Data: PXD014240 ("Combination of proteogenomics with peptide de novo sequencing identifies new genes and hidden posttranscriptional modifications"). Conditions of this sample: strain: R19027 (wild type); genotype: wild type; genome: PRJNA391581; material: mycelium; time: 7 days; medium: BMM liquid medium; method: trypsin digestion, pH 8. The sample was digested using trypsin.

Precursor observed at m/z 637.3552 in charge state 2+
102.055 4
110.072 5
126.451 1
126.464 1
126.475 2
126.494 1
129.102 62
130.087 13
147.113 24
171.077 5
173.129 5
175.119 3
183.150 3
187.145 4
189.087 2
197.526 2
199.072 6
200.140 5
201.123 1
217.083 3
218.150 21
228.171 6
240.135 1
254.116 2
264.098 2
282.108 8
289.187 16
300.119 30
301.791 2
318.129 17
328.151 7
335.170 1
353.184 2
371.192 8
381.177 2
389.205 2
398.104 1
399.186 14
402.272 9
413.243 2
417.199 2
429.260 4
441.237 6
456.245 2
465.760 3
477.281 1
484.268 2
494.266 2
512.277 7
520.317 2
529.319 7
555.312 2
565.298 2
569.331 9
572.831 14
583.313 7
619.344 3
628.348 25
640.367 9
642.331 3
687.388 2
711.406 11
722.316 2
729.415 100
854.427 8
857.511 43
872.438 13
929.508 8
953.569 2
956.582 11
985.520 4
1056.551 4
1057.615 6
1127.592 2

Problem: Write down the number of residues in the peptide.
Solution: 12 residues in total.

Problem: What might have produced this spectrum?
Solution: ESTVKPTEIAAK
Confidence: confident, 99%

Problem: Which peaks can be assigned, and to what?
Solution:
y1: 147.113
y2: 218.150
y3: 289.187
y4: 402.272
y7: 729.415
y8: 857.511
y8²⁺: 429.260
y9: 956.582
y10: 1057.615
y10²⁺: 529.319
y11²⁺: 572.831
b2: 217.083
b3: 318.129
b4: 417.199
b8: 872.438
b9: 985.520
b10: 1056.551
b11: 1127.592
y1-H2O: 129.102
y1-NH3: 130.087
y2-H2O: 200.140
y2-NH3: 201.123
y7-H2O: 711.406
y10-H2O²⁺: 520.317
b2-H2O: 199.072
b3-H2O: 300.119
b4-H2O: 399.186
b8-H2O: 854.427
a1: 102.055
a2: 189.087
a4: 389.205
parent-H2O²⁺: 628.348
VK internal: 228.171
PTE internal: 328.151
PTEI internal: 441.237
KPTE internal: 456.245
PTEIAA internal: 583.313

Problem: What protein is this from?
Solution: Uncharacterized protein (SMACR_03978, A0A8S9A0S3), residues 783 to 794.

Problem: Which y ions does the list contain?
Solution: y1, y2, y3, y4, y7, y8, y9, y10 and y11.

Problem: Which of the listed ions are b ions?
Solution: b2, b3, b4, b8, b9, b10 and b11.